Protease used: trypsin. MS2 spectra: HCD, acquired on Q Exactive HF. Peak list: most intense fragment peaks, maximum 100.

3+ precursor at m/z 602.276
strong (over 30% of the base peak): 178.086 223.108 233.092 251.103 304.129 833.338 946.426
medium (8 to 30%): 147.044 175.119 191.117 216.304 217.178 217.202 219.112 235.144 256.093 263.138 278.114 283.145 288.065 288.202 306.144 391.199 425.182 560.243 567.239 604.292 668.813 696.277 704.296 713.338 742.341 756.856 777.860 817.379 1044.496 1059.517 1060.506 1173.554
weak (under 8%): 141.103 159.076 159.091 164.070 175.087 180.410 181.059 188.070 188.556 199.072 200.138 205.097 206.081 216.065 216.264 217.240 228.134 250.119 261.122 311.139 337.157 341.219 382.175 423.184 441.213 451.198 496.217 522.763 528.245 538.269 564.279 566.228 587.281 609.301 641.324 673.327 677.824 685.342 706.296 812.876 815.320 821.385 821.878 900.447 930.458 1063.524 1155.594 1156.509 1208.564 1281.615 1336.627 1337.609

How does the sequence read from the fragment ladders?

The precursor's neutral mass is 1803.806 Da, given m/z 602.276 and charge 3+.

y series from the C-terminal end, starting value H2O + H+ (19.018):
y1 175.119: +156.101 = R
y2 288.202: +113.083 = L/I
y3 696.277: +408.075 = C(+305.07)
y4 833.338: +137.061 = H
y5 946.426: +113.088 = L/I
y6 1059.517: +113.091 = L/I
y7 1173.554: +114.037 = N
y8 1336.627: +163.073 = Y
From the last y ion to the intact peptide (MH+): 468.19 = an unresolved gap

From these steps alone: [468.19]YNLLHC[Glutathione]LR. Each L may be isoleucine.

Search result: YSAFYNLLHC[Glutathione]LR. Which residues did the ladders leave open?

Gap 468.19 -> YSAF (468.201)
The whole peptide comes to 1803.807 Da, against 1803.806 measured.

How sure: probable, 90%
Fragment ions: 223.108 -> a2 | 233.092 -> b2-H2O | 833.338 -> y4 | 251.103 -> b2 | 946.426 -> y5 | 304.129 -> b3-H2O | 191.117 -> internal AF-CO | 278.114 -> internal YN | 175.119 -> y1 | 306.144 -> internal SAF | 696.277 -> y3 | 425.182 -> internal FYN | 283.145 -> internal FY-CO | 1173.554 -> y7 | 391.199 -> internal YNL | 219.112 -> internal AF | 288.202 -> y2 | 1059.517 -> y6 | 777.860 -> y10^2+ | 742.341 -> y9^2+ | 668.813 -> y8^2+ | 311.139 -> internal FY | 159.076 -> internal SA | 200.138 -> internal NL-CO | 1336.627 -> y8 | 496.217 -> internal AFYN | 228.134 -> internal NL | 538.269 -> internal FYNL | 821.385 -> y11^2+ | 382.175 -> internal AFY | 451.198 -> b4-H2O | 812.876 -> y11-NH3^2+ | 587.281 -> y7^2+ | 341.219 -> internal NLL | 250.119 -> internal YN-CO | 1156.509 -> y7-NH3